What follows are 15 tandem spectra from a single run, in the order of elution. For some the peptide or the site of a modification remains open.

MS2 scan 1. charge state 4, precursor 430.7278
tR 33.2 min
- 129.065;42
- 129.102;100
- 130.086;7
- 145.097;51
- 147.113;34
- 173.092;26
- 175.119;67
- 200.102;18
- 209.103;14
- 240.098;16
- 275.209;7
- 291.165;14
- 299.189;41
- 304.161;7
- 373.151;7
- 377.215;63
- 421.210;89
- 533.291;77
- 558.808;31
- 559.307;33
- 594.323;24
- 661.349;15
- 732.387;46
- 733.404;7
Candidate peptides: unidentified

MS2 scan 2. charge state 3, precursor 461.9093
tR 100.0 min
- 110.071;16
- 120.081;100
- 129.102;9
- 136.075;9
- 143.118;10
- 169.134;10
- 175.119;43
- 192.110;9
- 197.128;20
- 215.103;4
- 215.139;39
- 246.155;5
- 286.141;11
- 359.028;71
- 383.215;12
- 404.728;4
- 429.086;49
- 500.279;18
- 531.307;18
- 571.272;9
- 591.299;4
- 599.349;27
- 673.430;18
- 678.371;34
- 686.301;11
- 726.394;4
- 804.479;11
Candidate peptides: {"TRLEVVDGMHAR": 0.99}
Elemental formula: C57H98N20O18S; Mass error: -2.0 ppm
Ions assigned: 175.119 -> y1, 599.349 -> b5, 500.279 -> b4, 110.071 -> Imm-H, 383.215 -> y3, 686.301 -> y6, 286.141 -> y5++, 571.272 -> y5, 192.110 -> y3++, 246.155 -> y2

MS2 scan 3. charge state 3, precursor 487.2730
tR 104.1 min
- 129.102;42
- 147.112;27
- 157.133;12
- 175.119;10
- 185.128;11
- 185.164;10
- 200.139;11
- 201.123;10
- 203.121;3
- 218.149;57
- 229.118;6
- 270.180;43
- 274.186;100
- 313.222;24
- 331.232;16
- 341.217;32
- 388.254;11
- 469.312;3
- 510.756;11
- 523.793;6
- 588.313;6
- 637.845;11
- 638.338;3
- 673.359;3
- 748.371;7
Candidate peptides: {"LAVEIGKWSDGRK via the M+1 peak": 0.70, "LAVELGKWSDGRK via the M+1 peak": 0.30}
Ions assigned for the first candidate: 129.102 -> y1-H2O, 147.112 -> y1, 157.133 -> a2, 185.128 -> b2, 637.845 -> y11++, 748.371 -> y6, 523.793 -> y9++, 588.313 -> y10++, 673.359 -> y12++

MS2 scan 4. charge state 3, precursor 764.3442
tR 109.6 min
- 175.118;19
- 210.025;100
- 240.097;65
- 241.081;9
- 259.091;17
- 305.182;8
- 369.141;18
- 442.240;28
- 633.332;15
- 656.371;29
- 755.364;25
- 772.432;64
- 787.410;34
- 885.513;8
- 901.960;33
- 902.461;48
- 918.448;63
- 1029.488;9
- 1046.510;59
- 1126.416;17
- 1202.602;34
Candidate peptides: {"QQEEEENAEGVQMMTLHASK via the M+2 peak": 0.85}
Elemental formula: C92H149N27O37S2
Ions assigned: 240.097 -> b2-NH3, 918.448 -> y8, 1046.510 -> y9, 787.410 -> y7, 1202.602 -> y11, 656.371 -> y6, 442.240 -> y4, 369.141 -> b3-NH3, 1126.416 -> b10-H2O, 259.091 -> internal-EE, 241.081 -> internal-EE-H2O, 1029.488 -> y9-NH3, 305.182 -> y3

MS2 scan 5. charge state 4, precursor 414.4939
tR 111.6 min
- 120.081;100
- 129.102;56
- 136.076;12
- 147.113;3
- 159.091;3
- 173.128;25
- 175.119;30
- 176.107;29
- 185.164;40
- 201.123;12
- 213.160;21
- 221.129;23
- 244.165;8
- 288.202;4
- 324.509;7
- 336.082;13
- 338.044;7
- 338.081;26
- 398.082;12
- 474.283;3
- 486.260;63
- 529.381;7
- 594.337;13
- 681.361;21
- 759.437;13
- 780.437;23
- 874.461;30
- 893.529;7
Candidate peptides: {"LKQLVTPDDDLLKR via the M+1 peak": 0.90}
Elemental formula: C73H128N20O23
Ions assigned: 486.260 -> y8++, 175.119 -> y1, 874.461 -> y7, 759.437 -> y6, 324.509 -> y8+++, 529.381 -> y4

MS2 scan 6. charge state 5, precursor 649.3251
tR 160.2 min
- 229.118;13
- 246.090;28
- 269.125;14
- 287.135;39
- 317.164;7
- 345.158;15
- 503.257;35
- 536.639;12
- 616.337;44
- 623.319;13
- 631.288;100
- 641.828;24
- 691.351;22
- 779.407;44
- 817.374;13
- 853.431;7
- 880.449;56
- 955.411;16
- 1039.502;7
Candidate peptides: {"AHNEKIVFTNGC[+57.0215]FDILHAGHVTYLEQAR via the M+2 peak": 0.55}
Ions assigned: 880.449 -> y7, 779.407 -> y6, 616.337 -> y5, 503.257 -> y4, 691.351 -> y12++, 229.118 -> internal-DI, 817.374 -> b14++, 853.431 -> y15-NH3++

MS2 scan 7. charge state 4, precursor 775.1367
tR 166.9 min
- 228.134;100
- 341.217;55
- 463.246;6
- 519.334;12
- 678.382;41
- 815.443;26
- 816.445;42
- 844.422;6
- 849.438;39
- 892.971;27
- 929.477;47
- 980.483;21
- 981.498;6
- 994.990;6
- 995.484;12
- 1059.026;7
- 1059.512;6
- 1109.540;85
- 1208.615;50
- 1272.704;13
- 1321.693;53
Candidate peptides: {"LAHDGDSKDGSIHIQLLGMQMGNPYVATK via the M+1 peak": 0.55}
Ions assigned: 929.477 -> b18++, 678.382 -> y6, 849.438 -> y8, 980.483 -> y9, 995.484 -> b19++ 13C, 1059.026 -> b20++, 844.422 -> b16++, 994.990 -> b19++

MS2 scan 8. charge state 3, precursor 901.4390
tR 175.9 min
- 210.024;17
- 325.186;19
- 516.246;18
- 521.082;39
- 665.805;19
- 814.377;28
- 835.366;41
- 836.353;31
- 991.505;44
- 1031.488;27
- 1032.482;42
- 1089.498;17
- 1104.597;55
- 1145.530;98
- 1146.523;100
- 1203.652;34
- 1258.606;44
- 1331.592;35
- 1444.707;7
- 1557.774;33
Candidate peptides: {"GTQYHINPTGN[+0.9840]FIIGGPVGDC[+57.0215]GLTGR": 0.45, "GTQYHINPTGNFIIGGPVGDC[+57.0215]GLTGR via the M+1 peak": 0.10}
Ions assigned for the first candidate: 1145.530 -> y12, 1258.606 -> y13, 835.366 -> y8, 1331.592 -> b12, 1557.774 -> b14, 814.377 -> b7, 1031.488 -> y10, 325.186 -> internal-INP, 516.246 -> y10++

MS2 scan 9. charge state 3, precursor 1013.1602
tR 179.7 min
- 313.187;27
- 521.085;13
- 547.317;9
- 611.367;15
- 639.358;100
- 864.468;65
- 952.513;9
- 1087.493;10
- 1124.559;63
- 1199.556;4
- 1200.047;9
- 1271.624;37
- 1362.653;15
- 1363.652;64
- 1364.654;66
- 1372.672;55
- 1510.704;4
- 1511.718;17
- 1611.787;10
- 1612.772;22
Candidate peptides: {"RQAPSVPGAPGSEDESVTFGDYELSLATR via the M+1 peak": 0.75, "RQSAPVPGAPGSEDESVTFGDYELSLATR via the M+1 peak": 0.10}
Ions assigned for the first candidate: 639.358 -> b6, 864.468 -> b9, 1124.559 -> y10, 1372.672 -> y12, 1271.624 -> y11, 611.367 -> a6, 547.317 -> y5, 952.513 -> y8, 1199.556 -> y23++

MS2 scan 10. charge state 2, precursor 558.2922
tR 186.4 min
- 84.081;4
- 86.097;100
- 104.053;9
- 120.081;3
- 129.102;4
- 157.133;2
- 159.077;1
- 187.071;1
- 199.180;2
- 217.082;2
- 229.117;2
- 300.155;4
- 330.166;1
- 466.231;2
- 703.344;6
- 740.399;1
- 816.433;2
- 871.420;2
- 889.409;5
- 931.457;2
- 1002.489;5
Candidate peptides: {"IADLVDNMPK": 0.80}
Ions assigned: 86.097 -> Imm-L/I, 104.053 -> Imm-M, 703.344 -> y6, 1002.489 -> y9, 129.102 -> y1-H2O, 84.081 -> Imm-K-NH3, 300.155 -> b3, 466.231 -> y8++, 229.117 -> internal-DL, 931.457 -> y8, 816.433 -> y7, 157.133 -> a2, 187.071 -> internal-AD, 159.077 -> internal-AD-CO

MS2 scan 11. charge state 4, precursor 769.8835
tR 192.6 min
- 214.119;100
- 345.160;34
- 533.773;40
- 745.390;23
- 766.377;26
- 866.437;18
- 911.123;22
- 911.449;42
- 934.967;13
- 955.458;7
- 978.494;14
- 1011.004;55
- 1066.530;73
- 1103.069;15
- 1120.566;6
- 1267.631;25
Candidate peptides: {"NVMPTAEQALPGRDTPMSLPEFHYVFK via the M+1 peak": 0.60}
Ions assigned: 214.119 -> b2, 1066.530 -> y8, 1011.004 -> y17++, 911.449 -> y24+++ 13C, 533.773 -> y8++, 345.160 -> b3, 911.123 -> y24+++, 1103.069 -> y19++

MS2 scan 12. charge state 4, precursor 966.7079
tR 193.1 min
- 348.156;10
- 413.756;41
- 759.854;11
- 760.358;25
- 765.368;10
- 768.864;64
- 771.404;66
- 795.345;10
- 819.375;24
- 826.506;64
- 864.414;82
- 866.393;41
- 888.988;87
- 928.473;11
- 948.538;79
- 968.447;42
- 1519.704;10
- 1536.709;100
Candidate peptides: {"QFDPLTGSPLTHEAC[+57.0215]DQLTITPNSGTLTAEQFDEK via the M+2 peak": 0.55}
Ions assigned: 1536.709 -> y14, 768.864 -> y14++, 866.393 -> y7, 760.358 -> y14-NH3++, 819.375 -> y15++, 759.854 -> y14-H2O++, 1519.704 -> y14-NH3, 795.345 -> y6

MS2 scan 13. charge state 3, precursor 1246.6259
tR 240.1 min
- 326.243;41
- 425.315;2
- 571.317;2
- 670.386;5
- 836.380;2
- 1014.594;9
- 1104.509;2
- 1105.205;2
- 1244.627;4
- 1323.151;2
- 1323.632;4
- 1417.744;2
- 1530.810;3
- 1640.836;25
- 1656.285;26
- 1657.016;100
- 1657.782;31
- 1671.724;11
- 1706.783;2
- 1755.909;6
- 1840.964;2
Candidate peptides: {"LIVVPSGMDAADDYIVEHAVPGELVIC[+57.0215]SDVPLADR via the M+2 peak": 0.30, "LIVVPSGMDAADDYLVEHAVPGELVIC[+57.0215]SDVPLADR via the M+2 peak": 0.30}
Ions assigned for the first candidate: 326.243 -> b3, 1656.285 -> y31++, 1640.836 -> y15, 670.386 -> y6, 1244.627 -> y11, 571.317 -> y5, 425.315 -> b4

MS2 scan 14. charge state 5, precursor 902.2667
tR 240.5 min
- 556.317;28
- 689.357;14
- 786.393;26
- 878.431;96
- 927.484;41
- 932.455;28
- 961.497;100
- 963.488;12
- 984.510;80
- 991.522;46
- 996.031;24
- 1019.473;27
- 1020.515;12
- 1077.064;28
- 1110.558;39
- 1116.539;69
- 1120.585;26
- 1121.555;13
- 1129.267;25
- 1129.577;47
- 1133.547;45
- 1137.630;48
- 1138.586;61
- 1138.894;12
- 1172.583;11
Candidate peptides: {"IHNKIHVLSLC[+57.0215]HDLTGNSLLTSFYVAPELVNSGWAELNSR via the M+2 peak": 0.60}
Ions assigned: 1133.547 -> y10, 1077.064 -> b19++, 932.455 -> y8, 1019.473 -> y9, 786.393 -> y14++, 689.357 -> y6, 1020.515 -> b18++

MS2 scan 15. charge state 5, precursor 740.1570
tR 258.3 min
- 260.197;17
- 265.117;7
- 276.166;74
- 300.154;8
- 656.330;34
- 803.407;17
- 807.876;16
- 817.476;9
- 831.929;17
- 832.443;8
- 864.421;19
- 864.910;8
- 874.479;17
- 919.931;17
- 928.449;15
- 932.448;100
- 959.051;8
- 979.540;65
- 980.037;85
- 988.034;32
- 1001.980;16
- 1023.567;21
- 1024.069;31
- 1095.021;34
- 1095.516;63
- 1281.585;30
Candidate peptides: {"RQELEFEYEGIIDAFQLYVDHGDSHSLLDTR via the M+1 peak": 0.90}
Elemental formula: C164H243N43O55
Ions assigned: 932.448 -> b7, 276.166 -> y2, 1095.516 -> b8, 1095.021 -> y19++, 656.330 -> b5, 1281.585 -> b10, 864.421 -> y15++, 919.931 -> y16-NH3++, 803.407 -> b6, 807.876 -> y14++, 1001.980 -> y17++, 928.449 -> y16++, 300.154 -> internal-EGI

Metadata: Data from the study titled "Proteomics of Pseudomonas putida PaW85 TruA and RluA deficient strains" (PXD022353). The sample was prepared from Pseudomonas putida KT2440. The sample: strain: PaW85 (KT2440 isogenic); material: whole cells; genotype: wild type; medium: M9 glucose + casamino acids; time: mid-log phase. enzyme=trypsin. The instrument in this experiment was LTQ Orbitrap XL.